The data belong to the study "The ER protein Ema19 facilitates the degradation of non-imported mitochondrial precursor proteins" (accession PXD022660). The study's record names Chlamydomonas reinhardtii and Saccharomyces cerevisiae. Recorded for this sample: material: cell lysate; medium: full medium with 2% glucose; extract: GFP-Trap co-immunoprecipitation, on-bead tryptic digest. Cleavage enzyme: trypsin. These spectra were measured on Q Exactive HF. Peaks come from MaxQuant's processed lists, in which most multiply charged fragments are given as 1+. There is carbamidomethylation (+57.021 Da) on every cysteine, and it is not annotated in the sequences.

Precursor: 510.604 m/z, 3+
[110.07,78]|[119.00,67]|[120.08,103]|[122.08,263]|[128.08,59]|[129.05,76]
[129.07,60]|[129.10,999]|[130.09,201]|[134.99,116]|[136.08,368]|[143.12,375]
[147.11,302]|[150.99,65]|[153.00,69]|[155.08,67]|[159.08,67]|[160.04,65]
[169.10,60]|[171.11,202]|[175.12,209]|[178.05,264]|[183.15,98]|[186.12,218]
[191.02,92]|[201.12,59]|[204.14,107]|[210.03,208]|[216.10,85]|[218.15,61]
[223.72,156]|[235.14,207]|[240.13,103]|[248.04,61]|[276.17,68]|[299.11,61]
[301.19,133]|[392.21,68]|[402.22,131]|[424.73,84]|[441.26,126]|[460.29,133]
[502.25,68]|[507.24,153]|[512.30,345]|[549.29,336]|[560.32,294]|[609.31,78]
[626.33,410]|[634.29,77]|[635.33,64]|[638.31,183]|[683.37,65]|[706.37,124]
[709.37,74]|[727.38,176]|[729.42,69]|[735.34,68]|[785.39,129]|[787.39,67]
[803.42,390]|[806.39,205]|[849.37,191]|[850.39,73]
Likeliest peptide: [Carbamyl]-RQLANTPAKDSTGK
Conf.: 0.80
Other contenders: other (confidence 0.20)
Neutral mass: 1528.790 Da
Fragment assignments: 147.11: y1; 204.14: y2; 392.21: y4; 507.24: y5; 635.33: y6; 706.37: y7; 803.42: y8; 402.22: y8(2+); 441.26: b3; 512.30: b4; 626.33: b5; 727.38: b6; 129.10: y1-H2O; 130.09: y1-NH3; 186.12: y2-H2O; 609.31: b5-NH3; 709.37: b6-H2O